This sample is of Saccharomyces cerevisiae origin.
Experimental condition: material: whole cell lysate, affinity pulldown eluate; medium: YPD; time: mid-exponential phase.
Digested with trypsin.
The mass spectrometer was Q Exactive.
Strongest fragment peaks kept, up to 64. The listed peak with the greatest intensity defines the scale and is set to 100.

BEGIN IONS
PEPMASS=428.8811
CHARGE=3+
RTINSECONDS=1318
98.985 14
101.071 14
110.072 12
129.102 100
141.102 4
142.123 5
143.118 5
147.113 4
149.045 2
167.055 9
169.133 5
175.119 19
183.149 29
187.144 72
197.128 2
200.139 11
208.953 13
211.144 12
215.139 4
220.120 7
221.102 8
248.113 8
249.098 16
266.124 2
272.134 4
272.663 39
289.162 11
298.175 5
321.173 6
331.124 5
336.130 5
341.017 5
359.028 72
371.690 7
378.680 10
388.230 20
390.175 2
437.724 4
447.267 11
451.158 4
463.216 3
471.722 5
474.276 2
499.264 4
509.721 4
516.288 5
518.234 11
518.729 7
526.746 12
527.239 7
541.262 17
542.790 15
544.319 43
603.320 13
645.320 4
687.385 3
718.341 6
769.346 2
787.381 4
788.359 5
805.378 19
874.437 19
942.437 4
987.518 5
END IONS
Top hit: TIQHSDSQVNR, 0.99
Theoretical neutral mass: 1283.6218 Da | Matched intensity: 30% | Protein: Target of rapamycin complex subunit LST8 (LST8, P41318) | Protein's organism: Saccharomyces cerevisiae | Observed mass: 1283.621 Da | Order taken from the database: T1-I2
Ions assigned:
m/z 101.071: immonium Q
m/z 110.072: immonium H
m/z 175.119: y1
m/z 187.144: a2
m/z 197.128: b2-H2O
m/z 215.139: b2
m/z 272.134: y2-NH3
m/z 289.162: y2
m/z 331.124: internal DSQ
m/z 388.230: y3
m/z 471.722: y8 2+
m/z 499.264: y4-NH3
m/z 516.288: y4
m/z 526.746: y9-H2O 2+
m/z 527.239: y9-NH3 2+
m/z 603.320: y5
m/z 718.341: y6
m/z 769.346: b7
m/z 788.359: y7-NH3
m/z 805.378: y7
m/z 942.437: y8
Probably mixed in: AKPLSQDPGSKR (3+, m/z 428.57): b2 200.139, y4 447.267, y5 544.319, y8 874.437, y9 987.518